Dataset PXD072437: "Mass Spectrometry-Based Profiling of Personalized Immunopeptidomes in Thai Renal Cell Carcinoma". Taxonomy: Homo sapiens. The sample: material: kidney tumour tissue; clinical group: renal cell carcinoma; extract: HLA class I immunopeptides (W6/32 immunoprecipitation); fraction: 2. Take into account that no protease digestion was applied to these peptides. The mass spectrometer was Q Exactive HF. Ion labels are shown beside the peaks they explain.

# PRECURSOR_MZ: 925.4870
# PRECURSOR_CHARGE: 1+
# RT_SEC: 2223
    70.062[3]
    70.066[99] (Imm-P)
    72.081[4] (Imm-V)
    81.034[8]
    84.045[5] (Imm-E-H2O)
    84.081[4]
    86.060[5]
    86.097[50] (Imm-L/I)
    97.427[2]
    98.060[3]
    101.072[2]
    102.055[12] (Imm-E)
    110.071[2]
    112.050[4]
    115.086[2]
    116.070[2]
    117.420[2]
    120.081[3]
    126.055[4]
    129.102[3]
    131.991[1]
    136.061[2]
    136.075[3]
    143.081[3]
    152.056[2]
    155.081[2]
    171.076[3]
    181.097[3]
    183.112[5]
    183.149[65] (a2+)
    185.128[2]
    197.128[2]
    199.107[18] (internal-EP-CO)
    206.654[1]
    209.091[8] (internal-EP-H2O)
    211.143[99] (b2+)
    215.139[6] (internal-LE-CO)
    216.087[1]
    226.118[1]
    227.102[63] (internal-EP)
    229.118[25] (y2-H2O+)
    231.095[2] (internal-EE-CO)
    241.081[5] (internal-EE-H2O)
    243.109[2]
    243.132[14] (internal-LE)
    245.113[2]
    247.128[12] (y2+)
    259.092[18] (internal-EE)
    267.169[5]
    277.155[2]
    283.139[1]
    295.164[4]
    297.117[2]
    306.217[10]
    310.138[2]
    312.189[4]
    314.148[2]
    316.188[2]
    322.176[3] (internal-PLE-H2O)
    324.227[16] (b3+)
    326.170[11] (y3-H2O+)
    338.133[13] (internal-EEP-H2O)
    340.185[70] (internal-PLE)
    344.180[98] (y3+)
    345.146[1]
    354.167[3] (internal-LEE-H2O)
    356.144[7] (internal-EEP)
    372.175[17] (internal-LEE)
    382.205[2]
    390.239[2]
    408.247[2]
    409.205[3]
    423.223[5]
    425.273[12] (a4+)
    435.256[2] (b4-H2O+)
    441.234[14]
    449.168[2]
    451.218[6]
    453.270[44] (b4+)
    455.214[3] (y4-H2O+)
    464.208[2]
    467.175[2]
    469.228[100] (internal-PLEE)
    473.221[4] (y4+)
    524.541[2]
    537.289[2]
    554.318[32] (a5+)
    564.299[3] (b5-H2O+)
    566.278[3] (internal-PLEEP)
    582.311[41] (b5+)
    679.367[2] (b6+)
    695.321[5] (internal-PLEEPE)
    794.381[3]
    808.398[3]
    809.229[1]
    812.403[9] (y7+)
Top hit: IPLEEPEV (confident, 99%)
Chemical formula: C42H68N8O15 | Error: -0.7 ppm | Share of listed intensity explained: 85% | Protein: Vascular endothelial growth factor receptor 2 (KDR, P35968) | Protein positions: 1242-1249